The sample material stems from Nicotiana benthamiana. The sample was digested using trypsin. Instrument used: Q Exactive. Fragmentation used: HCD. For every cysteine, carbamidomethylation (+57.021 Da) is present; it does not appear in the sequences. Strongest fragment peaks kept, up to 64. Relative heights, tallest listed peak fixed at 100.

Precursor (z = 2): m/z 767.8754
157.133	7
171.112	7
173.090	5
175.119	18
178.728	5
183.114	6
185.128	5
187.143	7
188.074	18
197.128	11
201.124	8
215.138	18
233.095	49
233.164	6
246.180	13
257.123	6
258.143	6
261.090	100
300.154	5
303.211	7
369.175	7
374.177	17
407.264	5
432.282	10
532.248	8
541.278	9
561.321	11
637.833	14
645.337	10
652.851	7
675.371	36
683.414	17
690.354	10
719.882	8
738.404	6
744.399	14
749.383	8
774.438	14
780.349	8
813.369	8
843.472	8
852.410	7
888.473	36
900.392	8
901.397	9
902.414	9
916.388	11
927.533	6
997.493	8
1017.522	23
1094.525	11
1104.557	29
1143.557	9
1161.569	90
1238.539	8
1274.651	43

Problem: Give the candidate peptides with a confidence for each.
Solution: MELGSENVNESVVK (99%)

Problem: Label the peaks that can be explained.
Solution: 261.090 b2, 1161.569 y11, 233.095 a2, 1274.651 y12, 888.473 y8, 675.371 y6, 1104.557 y10, 1017.522 y9, 374.177 b3, 774.438 y7, 637.833 y12^2+, 246.180 y2, 561.321 y5, 432.282 y4, 1143.557 y11-H2O, 171.112 int. LG, 258.143 int. LGS, 300.154 int. ELG

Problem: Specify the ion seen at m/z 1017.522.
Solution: The peak at m/z 1017.522 belongs to y9, i.e. the last 9 residues (ENVNESVVK), charge 1+.

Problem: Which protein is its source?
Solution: Uncharacterized protein LOC104240013 (LOC104240013, A0A1U7Y1J2, Nicotiana sylvestris), residues 275 to 288 (other genes whose proteins hold it: 1).

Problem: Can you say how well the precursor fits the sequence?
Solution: Calculation gives m/z 767.8745, hence an error of +1.2 ppm.